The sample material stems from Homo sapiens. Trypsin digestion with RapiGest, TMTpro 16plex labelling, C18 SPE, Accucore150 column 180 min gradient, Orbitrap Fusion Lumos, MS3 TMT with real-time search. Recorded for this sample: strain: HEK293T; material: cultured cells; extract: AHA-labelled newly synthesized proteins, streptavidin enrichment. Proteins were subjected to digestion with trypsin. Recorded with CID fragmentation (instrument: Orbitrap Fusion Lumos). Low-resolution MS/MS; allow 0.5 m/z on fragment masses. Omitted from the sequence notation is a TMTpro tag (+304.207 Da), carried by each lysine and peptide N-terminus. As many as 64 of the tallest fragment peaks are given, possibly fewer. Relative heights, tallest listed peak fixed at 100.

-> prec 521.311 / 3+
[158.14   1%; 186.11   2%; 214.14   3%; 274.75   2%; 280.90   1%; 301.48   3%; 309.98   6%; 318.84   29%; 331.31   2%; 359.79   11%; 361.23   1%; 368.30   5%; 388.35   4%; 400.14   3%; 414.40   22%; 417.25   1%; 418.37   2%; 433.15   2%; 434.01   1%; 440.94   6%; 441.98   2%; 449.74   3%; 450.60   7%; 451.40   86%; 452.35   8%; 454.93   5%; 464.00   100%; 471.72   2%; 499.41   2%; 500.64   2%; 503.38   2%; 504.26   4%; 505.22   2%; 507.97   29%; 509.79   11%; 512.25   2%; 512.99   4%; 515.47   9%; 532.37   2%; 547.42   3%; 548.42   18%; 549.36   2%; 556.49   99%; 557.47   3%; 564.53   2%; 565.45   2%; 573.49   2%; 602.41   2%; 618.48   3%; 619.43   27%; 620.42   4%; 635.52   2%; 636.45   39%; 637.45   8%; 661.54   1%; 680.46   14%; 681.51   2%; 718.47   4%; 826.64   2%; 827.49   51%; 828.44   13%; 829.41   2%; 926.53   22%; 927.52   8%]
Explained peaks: y(1) +K = 451.40, y(3) +NA = 636.45, y(3)^2+ = 318.84, y(4)^2+ +V = 368.30, b(1) +L = 418.37, b(2) +F = 565.45, b(3) +D = 680.46, b(4) +F = 827.49, b(4)^2+ = 414.40, b(5) +V = 926.53, b(5)^2+ = 464.00, b(7)^2+ +NA = 556.49, y(3)-18 = 618.48, y(3)-17 = 619.43, y(4)-17 = 718.47, b(5)-18^2+ = 454.93, precursor-18^3+ = 515.47, y(1) 13C = 452.35, y(3)-17 13C = 620.42, y(3) 13C = 637.45, b(3) 13C = 681.51, b(4) 13C = 828.44, b(5) 13C = 927.52
Rank 1: LFDFVNAK
Reliability: 90%
Other candidates: QNAPWPLK (5%)
The fragments do not clearly separate these candidates.
Calculated mass: 1560.9161 Da
Intensity explained: 77%
Neutral mass: 1560.911 Da